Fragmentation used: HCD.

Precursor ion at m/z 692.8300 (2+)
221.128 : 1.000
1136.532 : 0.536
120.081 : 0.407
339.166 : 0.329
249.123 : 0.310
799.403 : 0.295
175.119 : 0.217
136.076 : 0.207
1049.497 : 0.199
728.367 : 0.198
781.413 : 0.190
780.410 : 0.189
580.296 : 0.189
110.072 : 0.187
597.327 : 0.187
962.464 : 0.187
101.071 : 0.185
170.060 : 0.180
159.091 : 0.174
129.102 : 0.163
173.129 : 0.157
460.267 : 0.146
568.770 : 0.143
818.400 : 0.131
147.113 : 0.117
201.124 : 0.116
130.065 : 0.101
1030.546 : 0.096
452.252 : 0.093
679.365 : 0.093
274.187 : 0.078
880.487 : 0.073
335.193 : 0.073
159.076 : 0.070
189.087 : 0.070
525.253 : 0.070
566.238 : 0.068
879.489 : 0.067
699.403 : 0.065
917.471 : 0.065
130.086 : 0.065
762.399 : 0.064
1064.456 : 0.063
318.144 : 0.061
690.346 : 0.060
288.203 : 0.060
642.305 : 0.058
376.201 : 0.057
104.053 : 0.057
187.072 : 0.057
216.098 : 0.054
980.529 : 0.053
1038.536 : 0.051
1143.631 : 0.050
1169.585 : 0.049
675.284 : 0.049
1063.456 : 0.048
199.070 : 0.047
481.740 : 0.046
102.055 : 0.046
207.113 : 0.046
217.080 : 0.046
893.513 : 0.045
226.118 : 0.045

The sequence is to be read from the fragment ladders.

The precursor appears at m/z 692.8300 with charge 2+; its neutral mass is 1383.645 Da.

In the y series, reading runs from the C-terminus and begins at water plus a proton (19.018):
y1 175.119: +156.101 = R
y2 274.187: +99.068 = V
y3 460.267: +186.080 = W
y4 597.327: +137.060 = H
y5 728.367: +131.040 = M
y6 799.403: +71.036 = A
y7 962.464: +163.061 = Y
y8 1049.497: +87.033 = S
y9 1136.532: +87.035 = S
Last y ion to MH+: 248.12 = a gap (could be F + T, in either order)

Result: [248.12 Da]SSYAMHWVR, incomplete where a mass is shown.

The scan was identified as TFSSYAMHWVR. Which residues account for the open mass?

248.12: TF, 248.116 by calculation
Its calculated mass is 1383.639 Da, and the precursor gives 1383.645.

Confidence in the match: 99%
Peak assignments: 104.053 imm. M, 110.072 imm. H, 120.081 imm. F, 136.076 imm. Y, 159.091 imm. W, 175.119 y1, 221.128 a2, 249.123 b2, 274.187 y2, 318.144 b3-18, 460.267 y3, 481.740 y7^2, 525.253 y8^2, 568.770 y9^2, 580.296 y4-17, 597.327 y4, 642.305 y10^2, 728.367 y5, 799.403 y6, 962.464 y7, 1049.497 y8, 1136.532 y9